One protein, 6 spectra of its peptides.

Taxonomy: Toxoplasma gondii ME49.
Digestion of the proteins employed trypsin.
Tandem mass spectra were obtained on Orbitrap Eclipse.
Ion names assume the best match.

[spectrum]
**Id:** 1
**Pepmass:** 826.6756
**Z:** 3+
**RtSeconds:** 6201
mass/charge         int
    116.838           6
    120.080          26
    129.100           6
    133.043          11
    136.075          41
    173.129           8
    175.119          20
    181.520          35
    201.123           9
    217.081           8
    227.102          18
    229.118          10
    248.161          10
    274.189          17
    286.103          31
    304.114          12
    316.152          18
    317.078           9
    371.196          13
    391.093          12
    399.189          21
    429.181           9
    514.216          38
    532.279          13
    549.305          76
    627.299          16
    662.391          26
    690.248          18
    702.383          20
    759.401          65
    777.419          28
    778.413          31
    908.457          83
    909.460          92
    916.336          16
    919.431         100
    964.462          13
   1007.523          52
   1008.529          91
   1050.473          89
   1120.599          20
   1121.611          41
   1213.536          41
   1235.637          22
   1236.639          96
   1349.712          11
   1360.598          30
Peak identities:
175.119 → y1
274.189 → y2
532.279 → y4
702.383 → y6
759.401 → y7
919.431 → y8
1050.473 → y9
1213.536 → y10
1360.598 → y11
690.248 → b6
916.336 → b8
371.196 → y7-H2O^2
391.093 → C(cam)DD internal
429.181 → PEMA internal
120.080 → F immonium
133.043 → C(cam) immonium
136.075 → Y immonium
Putative peptide: GEC(cam)DDLPEMAFYMC(cam)GGLEEVR
Estimated confidence: secure, 99%
Probably mixed in: ESSIDLVMDLPGFTK [z=2] - b2 217.081, y2 248.161, b3 304.114, y5 549.305, y6 662.391, y7 777.419, y8 908.457, y9 1007.523, y11 1235.637

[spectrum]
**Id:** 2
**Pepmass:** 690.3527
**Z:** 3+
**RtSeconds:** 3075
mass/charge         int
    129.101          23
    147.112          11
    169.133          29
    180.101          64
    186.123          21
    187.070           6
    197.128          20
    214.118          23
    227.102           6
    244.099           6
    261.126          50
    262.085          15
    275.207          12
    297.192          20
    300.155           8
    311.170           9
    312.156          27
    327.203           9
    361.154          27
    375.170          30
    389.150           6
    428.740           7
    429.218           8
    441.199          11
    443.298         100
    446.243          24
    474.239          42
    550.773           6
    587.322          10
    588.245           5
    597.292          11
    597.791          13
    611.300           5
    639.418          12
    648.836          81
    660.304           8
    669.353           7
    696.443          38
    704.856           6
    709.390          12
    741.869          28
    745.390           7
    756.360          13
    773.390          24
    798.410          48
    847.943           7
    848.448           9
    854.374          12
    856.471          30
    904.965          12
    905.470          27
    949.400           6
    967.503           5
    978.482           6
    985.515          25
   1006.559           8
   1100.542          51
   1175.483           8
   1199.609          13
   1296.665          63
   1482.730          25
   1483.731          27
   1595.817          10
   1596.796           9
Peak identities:
147.112 → y1
275.207 → y2
443.298 → y4
639.418 → y6
696.443 → y7
856.471 → y8
428.740 → y8^2
985.515 → y9
1100.542 → y10
550.773 → y10^2
1199.609 → y11
1296.665 → y12
648.836 → y12^2
1482.730 → y14
741.869 → y14^2
1595.817 → y15
798.410 → y15^2
847.943 → y16^2
904.965 → y17^2
978.482 → y18^2
261.126 → b2
375.170 → b3
474.239 → b4
587.322 → b5
773.390 → b7
129.101 → y1-H2O
967.503 → y9-H2O
197.128 → b2-CH4SO
311.170 → b3-CH4SO
709.390 → b7-CH4SO
756.360 → b7-NH3
446.243 → a4
745.390 → a7
186.123 → NV-CO internal
187.070 → GE internal
214.118 → NV internal
227.102 → EP internal
262.085 → M(ox)N internal
297.192 → PAK internal
300.155 → IGE internal
312.156 → PVD internal
327.203 → NVI internal
361.154 → M(ox)NV internal
441.199 → EPVD internal
848.448 → y16^2 iso1
905.470 → y17^2 iso1
1483.731 → y14 iso1
Putative peptide: IM(ox)NVIGEPVDEC(cam)GPVPAKK
Estimated confidence: secure, 99%

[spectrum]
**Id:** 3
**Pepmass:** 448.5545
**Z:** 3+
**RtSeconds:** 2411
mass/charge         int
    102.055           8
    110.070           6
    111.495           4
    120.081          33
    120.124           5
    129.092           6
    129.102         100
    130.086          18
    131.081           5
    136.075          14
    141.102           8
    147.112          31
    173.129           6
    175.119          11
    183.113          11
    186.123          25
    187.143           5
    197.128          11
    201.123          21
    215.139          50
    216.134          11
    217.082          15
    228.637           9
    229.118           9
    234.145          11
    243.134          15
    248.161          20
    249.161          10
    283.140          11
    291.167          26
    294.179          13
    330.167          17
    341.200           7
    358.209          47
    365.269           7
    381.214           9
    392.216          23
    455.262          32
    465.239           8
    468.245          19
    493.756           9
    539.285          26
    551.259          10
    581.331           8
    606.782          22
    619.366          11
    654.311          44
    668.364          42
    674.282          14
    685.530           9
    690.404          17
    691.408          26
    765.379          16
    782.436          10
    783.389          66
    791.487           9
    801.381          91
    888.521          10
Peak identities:
147.112 → y1
234.145 → y2
291.167 → y3
392.216 → y4
539.285 → y5
654.311 → y6
801.381 → y7
465.239 → y8^2
493.756 → y9^2
551.259 → y10^2
243.134 → b2
129.102 → y1-H2O
130.086 → y1-NH3
216.134 → y2-H2O
606.782 → y11-H2O^2
215.139 → a2
330.167 → a3
102.055 → E immonium
120.081 → F immonium
Putative peptide: LEDGKFDFTGSK
Estimated confidence: secure, 99%

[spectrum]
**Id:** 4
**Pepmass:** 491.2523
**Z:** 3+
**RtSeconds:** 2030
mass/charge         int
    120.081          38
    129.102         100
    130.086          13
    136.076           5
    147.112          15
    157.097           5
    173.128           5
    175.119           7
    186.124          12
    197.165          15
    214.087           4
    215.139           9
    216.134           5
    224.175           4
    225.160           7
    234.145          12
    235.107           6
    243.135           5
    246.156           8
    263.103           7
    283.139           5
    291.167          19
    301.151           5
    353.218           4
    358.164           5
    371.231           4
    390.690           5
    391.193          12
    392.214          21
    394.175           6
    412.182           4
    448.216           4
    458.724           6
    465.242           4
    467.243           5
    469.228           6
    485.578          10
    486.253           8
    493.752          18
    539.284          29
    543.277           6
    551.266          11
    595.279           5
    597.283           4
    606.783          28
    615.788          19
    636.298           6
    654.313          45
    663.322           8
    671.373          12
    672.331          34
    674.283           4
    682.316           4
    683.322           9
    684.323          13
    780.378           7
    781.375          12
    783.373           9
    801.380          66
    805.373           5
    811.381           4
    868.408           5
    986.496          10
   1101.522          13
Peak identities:
147.112 → y1
234.145 → y2
291.167 → y3
392.214 → y4
539.284 → y5
654.313 → y6
801.380 → y7
465.242 → y8^2
986.496 → y9
493.752 → y9^2
1101.522 → y10
551.266 → y10^2
615.788 → y11^2
672.331 → y12^2
371.231 → b3
486.253 → b4
543.277 → b5
671.373 → b6
467.243 → b8^2
663.322 → b12^2
129.102 → y1-H2O
130.086 → y1-NH3
216.134 → y2-H2O
636.298 → y6-H2O
783.373 → y7-H2O
606.783 → y11-H2O^2
224.175 → b2-H2O
225.160 → b2-NH3
353.218 → b3-H2O
469.228 → b4-NH3
458.724 → b8-NH3^2
485.578 → parent-NH3^3
186.124 → GK internal
215.139 → LE-CO internal
235.107 → FD-CO internal
243.135 → LE internal
263.103 → FD internal
301.151 → DGK internal
358.164 → LED internal
120.081 → F immonium
Putative peptide: KLEDGKFDFTGSK
Estimated confidence: secure, 99%

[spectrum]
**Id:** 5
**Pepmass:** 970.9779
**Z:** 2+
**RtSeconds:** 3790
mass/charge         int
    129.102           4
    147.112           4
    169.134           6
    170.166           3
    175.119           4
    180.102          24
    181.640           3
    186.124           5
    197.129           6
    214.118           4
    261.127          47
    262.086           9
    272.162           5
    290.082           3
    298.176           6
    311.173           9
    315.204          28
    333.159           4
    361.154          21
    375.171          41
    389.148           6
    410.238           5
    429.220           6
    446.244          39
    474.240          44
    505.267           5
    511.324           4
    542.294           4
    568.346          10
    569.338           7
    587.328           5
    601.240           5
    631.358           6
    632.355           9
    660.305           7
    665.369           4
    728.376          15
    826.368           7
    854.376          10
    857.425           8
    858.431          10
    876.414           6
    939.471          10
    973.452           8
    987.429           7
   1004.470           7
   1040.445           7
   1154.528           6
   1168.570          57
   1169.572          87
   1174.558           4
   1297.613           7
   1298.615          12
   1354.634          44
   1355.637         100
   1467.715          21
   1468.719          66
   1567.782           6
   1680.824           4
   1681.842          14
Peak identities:
147.112 → y1
315.204 → y3
511.324 → y5
568.346 → y6
728.376 → y7
857.425 → y8
1168.570 → y11
1297.613 → y12
1354.634 → y13
1467.715 → y14
1680.824 → y16
261.127 → b2
375.171 → b3
474.240 → b4
587.328 → b5
129.102 → y1-H2O
298.176 → y3-NH3
197.129 → b2-CH4SO
311.173 → b3-CH4SO
410.238 → b4-CH4SO
446.244 → a4
361.154 → M(ox)NV internal
Putative peptide: IM(ox)NVIGEPVDEC(cam)GPVPAK
Estimated confidence: secure, 99%

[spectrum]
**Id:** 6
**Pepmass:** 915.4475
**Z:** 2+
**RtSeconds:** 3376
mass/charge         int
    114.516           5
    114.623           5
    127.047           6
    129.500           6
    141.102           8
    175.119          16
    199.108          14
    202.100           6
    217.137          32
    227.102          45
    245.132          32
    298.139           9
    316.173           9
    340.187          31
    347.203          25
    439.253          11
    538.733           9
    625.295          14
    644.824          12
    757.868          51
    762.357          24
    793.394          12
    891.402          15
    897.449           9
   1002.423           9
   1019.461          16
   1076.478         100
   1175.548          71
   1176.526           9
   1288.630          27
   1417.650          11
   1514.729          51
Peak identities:
175.119 → y1
347.203 → y3
625.295 → y5
762.357 → y6
891.402 → y7
1019.461 → y8
1076.478 → y9
538.733 → y9^2
1175.548 → y10
1288.630 → y11
644.824 → y11^2
1417.650 → y12
1514.729 → y13
757.868 → y13^2
793.394 → y14^2
245.132 → b2
316.173 → b3
1002.423 → y8-NH3
217.137 → a2
199.108 → PE-CO internal
227.102 → PE internal
298.139 → APE internal
340.187 → PEI internal
Putative peptide: MLAPEIVGQEHYDTAR
Estimated confidence: secure, 99%

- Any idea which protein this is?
  ATP synthase subunit beta (ATPB, A0A125YYY5).

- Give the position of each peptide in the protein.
  IMNVIGEPVDECGPVPAK (165-182), IMNVIGEPVDECGPVPAKK (165-183), KLEDGKFDFTGSK (281-293), LEDGKFDFTGSK (282-293), MLAPEIVGQEHYDTAR (436-451), GECDDLPEMAFYMCGGLEEVR (526-546).

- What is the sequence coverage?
  69 of the 560 residues, or 12%.